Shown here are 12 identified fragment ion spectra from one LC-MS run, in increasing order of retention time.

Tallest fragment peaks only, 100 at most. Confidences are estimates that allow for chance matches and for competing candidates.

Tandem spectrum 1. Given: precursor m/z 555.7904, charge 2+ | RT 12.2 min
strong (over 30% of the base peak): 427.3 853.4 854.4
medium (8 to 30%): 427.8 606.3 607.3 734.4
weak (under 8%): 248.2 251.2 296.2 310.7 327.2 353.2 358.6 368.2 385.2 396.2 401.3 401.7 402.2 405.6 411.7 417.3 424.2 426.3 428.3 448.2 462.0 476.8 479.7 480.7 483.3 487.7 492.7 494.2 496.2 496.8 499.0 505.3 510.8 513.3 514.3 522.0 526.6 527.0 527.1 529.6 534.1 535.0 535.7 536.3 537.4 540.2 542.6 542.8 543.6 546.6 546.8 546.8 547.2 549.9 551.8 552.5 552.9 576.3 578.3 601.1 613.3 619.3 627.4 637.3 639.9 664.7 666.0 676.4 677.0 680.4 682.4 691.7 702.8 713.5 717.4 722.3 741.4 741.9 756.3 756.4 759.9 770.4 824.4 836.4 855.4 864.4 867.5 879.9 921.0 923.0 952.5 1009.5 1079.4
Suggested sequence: TGVPEEHIKT 0.99
Explained peaks:
853.4,y7
854.4,y7+i
427.3,y7(2+)
248.2,y2
1009.5,y9
613.3,b6
627.4,y5
952.5,y8
327.2,a4
756.4,y6

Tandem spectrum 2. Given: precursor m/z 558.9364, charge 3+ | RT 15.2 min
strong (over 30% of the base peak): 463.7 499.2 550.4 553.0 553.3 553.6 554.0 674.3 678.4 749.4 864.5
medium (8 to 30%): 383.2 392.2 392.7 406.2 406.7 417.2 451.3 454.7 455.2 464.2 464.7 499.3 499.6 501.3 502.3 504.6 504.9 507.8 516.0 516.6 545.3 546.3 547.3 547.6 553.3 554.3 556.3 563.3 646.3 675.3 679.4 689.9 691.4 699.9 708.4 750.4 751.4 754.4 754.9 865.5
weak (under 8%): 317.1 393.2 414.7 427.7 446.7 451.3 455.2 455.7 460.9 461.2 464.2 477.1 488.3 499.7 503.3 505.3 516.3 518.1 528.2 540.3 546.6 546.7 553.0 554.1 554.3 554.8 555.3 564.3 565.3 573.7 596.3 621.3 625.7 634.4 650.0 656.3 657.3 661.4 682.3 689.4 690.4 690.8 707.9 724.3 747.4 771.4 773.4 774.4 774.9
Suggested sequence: EMREQHDAQVRLY 0.99
Explained peaks:
553.3,prec-H2O(3+)
749.4,y6
864.5,y7
463.7,b7(2+)
674.3,b5
678.4,y5
550.4,y4
499.2,b8(2+)
865.5,y7+i
750.4,y6+i
675.3,b5+i
679.4,y5+i
646.3,a5
546.3,b4
406.2,b6(2+)
501.3,y8(2+)
451.3,y3
563.3,b9(2+)
417.2,b3
707.9,y11(2+)
565.3,y9(2+)
773.4,y12(2+)
657.3,b5-NH3
656.3,b5-H2O

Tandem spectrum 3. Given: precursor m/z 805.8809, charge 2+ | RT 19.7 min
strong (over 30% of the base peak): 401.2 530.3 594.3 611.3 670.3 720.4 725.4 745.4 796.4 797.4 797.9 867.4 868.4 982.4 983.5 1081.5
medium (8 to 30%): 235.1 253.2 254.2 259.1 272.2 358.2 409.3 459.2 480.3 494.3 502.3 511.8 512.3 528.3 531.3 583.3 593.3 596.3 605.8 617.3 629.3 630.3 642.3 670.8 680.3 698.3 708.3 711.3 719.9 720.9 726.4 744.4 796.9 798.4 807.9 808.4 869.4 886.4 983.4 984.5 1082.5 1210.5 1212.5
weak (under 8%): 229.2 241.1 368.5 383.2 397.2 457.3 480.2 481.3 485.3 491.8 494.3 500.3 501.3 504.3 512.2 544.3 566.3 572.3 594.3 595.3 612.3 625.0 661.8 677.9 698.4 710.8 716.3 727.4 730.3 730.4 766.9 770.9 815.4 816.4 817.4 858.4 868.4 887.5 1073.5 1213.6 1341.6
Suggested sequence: ATVEEVDAAMNARPH 0.99
Explained peaks:
796.4,y7
982.4,y9
725.4,y6
594.3,y5
530.3,b5
867.4,y8
401.2,b4
670.3,y12(2+)
1081.5,y10
611.3,b6-H2O
512.3,b5-H2O
886.4,b9
796.9,prec-H2O(2+)
531.3,b5+i
629.3,b6
253.2,y2
1210.5,y11
409.3,y3
272.2,b3
605.8,y11(2+)
480.3,y4
1082.5,y10+i
744.4,b7
235.1,y2-H2O
502.3,a5
983.4,y9+i
708.3,y6-NH3
491.8,y9(2+)
595.3,y5+i
858.4,a9
383.2,b4-H2O
1341.6,b13-NH3
716.3,a7
815.4,b8
887.5,b9+i

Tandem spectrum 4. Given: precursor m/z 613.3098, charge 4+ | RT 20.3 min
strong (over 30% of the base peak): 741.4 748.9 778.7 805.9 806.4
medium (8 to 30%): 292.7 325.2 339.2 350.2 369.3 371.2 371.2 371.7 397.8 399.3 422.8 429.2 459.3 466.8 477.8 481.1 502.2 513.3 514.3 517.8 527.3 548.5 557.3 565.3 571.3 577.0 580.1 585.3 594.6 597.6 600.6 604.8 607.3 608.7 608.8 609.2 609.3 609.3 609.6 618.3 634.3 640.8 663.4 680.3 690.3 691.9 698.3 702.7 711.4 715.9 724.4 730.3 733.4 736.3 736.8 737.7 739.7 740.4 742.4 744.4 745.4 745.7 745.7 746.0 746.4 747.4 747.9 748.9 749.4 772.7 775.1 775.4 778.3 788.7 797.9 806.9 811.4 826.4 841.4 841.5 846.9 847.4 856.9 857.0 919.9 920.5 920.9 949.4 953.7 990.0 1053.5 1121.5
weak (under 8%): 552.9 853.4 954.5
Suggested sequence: AGDRLVEVNGENVEKETHQQVV 0.99
Explained peaks:
741.4,b7
748.9,y13(2+)
805.9,y14(2+) or b15(2+)
778.7,b21(3+)
742.4,b7+i
513.3,b5
711.4,y6
1053.5,b19(2+)
920.9,b17(2+)
919.9,y16(2+)

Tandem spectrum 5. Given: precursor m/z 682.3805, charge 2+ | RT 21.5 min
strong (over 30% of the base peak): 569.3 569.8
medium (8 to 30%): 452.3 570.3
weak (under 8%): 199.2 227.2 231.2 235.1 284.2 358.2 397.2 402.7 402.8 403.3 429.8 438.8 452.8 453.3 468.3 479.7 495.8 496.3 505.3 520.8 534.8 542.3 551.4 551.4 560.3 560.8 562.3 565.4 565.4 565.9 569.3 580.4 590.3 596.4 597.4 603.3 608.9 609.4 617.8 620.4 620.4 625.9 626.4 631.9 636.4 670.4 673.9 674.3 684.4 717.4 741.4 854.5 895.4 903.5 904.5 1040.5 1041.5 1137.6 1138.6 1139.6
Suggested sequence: LLPGELAKHAVSE 0.99
Explained peaks:
569.3,y11(2+)
1137.6,y11
625.9,y12(2+)
1138.6,y11+i
542.3,y5
854.5,y8
741.4,y7
670.4,y6
560.3,y11-H2O(2+)
1040.5,y10
565.4,b11(2+)
1041.5,y10+i

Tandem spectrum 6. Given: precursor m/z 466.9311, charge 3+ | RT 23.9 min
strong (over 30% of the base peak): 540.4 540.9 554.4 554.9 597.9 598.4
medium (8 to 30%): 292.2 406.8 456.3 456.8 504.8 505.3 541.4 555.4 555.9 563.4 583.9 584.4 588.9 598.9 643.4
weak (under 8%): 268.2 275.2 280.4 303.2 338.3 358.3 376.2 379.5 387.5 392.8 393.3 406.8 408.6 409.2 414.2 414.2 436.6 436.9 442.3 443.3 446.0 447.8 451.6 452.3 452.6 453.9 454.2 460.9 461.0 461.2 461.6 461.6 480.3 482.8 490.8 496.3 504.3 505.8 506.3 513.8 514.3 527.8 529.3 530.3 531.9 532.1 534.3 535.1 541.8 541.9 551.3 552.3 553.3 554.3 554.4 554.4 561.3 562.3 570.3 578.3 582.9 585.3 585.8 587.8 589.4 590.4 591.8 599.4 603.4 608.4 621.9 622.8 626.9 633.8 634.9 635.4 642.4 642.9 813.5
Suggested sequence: RVVRATEVPVSW 0.99
Explained peaks:
554.4,b10(2+)
597.9,b11(2+)
456.3,b8(2+)
292.2,y2
504.8,b9(2+)
406.8,b7(2+)
588.9,b11-H2O(2+)
563.4,y10-H2O(2+)

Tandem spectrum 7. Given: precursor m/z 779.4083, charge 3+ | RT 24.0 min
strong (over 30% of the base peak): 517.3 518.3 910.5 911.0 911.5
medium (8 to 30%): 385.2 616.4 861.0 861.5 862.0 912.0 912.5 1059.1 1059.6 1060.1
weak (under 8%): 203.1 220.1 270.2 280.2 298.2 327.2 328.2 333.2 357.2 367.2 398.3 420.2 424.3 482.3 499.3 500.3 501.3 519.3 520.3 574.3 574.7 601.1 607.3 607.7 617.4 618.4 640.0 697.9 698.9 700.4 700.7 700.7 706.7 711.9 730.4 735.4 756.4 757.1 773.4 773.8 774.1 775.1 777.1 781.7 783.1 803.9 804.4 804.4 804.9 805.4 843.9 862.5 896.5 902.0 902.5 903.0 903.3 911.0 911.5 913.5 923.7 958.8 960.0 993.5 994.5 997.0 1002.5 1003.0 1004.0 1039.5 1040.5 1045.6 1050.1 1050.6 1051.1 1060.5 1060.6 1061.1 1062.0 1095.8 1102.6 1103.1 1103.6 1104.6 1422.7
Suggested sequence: NVLAPKGASGTREDPNLVPSISN 0.99
Explained peaks:
517.3,y5
910.5,b18(2+)
518.3,y5+i
616.4,y6
861.0,b17(2+)
1059.1,b21(2+)
385.2,b12(3+)
1002.5,b20(2+)
327.2,b3
398.3,b4
617.4,y6+i
698.9,b14(2+)
804.4,b16(2+)

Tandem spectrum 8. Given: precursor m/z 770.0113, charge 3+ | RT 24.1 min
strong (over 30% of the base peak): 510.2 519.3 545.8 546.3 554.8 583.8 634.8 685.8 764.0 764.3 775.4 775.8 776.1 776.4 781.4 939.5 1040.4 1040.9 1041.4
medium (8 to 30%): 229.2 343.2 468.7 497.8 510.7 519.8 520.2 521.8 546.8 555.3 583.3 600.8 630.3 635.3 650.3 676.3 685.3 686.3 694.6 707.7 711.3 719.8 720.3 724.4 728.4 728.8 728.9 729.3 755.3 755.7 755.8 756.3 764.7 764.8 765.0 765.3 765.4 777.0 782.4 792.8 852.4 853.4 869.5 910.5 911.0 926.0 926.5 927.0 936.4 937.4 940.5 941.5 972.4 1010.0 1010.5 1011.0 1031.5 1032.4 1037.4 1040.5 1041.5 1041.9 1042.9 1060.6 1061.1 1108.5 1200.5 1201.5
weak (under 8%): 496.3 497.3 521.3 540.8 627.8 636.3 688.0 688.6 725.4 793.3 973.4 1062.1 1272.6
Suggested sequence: HVHEFGDNTAGCTSAGPHFNPL 0.99
Explained peaks:
781.4,y7
1040.9,b20(2+)
554.8,b10(2+)
510.2,b15(3+) or b9-H2O(2+)
634.8,b12(2+)
519.3,b9(2+)
939.5,y9
764.0,prec-H2O(3+)
755.3,b15-H2O(2+)
782.4,y7+i
1200.5,y12
583.3,b11(2+)
468.7,b8(2+)
685.3,b13(2+)
724.4,y6
728.8,b14(2+)
852.4,y8
719.8,b14-H2O(2+)
936.4,b8
940.5,y9+i
676.3,b13-H2O(2+)
1040.5,y10
229.2,y2
600.8,y12(2+)
343.2,y3
650.3,b5
1031.5,b20-H2O(2+)
1037.4,b9
937.4,b8+i
1108.5,b10
725.4,y6+i

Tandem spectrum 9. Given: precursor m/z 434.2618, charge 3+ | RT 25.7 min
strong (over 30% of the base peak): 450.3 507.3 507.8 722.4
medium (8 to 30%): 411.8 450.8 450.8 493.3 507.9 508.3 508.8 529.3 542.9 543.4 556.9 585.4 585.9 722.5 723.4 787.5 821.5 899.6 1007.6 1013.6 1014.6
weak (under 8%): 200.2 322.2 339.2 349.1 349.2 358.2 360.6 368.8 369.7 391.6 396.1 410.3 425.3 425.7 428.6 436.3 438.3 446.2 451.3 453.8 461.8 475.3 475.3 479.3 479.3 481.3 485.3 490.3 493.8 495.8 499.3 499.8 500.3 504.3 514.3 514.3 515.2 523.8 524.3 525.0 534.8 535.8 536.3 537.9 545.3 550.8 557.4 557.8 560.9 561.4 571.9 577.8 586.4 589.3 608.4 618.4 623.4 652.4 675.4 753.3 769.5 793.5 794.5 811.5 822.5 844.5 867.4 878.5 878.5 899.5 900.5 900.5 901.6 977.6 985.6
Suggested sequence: YKGIRPAINVGL 0.99
Explained peaks:
507.3,b9(2+)
450.3,b8(2+)
1013.6,b9
585.4,b11(2+)
1014.6,b9+i
556.9,b10(2+)
899.6,b8
515.2,y5
618.4,b5

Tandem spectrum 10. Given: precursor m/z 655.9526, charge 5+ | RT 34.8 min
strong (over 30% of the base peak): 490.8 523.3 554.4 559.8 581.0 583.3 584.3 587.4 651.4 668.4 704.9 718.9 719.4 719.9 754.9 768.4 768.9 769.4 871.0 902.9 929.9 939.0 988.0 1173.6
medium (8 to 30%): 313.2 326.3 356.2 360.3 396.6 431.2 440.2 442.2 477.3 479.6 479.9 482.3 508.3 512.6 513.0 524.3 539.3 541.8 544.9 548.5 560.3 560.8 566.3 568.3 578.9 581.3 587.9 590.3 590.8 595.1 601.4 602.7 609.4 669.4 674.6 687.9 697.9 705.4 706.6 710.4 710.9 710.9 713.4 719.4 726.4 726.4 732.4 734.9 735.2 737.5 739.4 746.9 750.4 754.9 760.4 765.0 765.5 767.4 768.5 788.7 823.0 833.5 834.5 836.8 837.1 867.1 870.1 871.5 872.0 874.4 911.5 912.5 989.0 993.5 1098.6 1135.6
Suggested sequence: KGYPHWPARVDEVPDGAVKPPTNKLPIFF 0.99
Explained peaks:
718.9,b12(2+)
769.4,b6
583.3,b5
587.4,y10(2+)
939.0,b17(2+)
768.4,b13(2+)
871.0,y16(2+)
523.3,y4
581.0,y16(3+)
1173.6,y10
988.0,b18(2+)
902.9,b16(2+)
584.3,b5+i
313.2,y2
524.3,y4+i
566.3,b5-NH3
874.4,b15(2+)
765.0,y14(2+)

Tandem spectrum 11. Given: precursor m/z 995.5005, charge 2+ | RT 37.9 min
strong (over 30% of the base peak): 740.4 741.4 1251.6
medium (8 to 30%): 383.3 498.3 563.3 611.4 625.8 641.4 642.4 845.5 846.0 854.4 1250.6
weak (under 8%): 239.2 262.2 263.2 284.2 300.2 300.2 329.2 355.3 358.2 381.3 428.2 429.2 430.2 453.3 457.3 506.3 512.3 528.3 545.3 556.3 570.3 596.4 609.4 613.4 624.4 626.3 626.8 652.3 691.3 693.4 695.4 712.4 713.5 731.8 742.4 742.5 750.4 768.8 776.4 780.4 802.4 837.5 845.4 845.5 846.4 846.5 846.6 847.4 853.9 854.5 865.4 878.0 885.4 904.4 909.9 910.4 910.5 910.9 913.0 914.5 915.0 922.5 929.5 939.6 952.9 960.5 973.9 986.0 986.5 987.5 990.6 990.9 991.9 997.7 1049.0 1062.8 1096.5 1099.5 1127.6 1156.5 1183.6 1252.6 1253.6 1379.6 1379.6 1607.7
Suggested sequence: AVLVDLEPGTMDSVRSGPF 0.99
Explained peaks:
740.4,b7
741.4,b7+i
1250.6,y12
498.3,b5
383.3,b4
611.4,b6
563.3,y5
625.8,y12(2+)
263.2,y2
284.2,b3
837.5,b8
1379.6,y13
712.4,a7
355.3,a4
1096.5,y10
545.3,y5-H2O
1607.7,y15

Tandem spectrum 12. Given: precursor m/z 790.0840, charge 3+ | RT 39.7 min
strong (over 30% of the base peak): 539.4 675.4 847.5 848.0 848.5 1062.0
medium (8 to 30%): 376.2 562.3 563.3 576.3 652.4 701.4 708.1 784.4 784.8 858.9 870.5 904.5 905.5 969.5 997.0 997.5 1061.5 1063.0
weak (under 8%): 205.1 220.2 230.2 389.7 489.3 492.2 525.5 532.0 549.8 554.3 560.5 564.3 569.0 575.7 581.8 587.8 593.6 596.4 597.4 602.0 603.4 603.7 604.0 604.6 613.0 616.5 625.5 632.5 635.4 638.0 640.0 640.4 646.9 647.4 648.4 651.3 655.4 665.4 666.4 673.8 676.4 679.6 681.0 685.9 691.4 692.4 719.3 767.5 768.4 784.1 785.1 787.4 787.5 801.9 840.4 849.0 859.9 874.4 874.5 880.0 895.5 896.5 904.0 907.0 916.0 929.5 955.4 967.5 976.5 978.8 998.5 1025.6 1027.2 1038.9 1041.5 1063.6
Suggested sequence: FVEWIPNNVKTAVCDIPPRGL 0.99
Explained peaks:
847.5,y16(2+)
539.4,y5
1062.0,y19(2+)
675.4,b5
376.2,b3
997.5,y18(2+)
904.5,y17(2+)
562.3,b4
784.4,prec-H2O(3+)
870.5,y8
652.4,y6
708.1,y19(3+)
969.5,y9
858.9,b15(2+)
676.4,b5+i
767.5,y7

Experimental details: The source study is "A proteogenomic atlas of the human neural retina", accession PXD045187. Sample from Homo sapiens. Conditions of this sample: material: neural retina; clinical group: healthy (no visual impairment). enzyme=chymotrypsin. Instrument: timsTOF Pro 2. The fragment scans are low resolution (about ±0.5 m/z).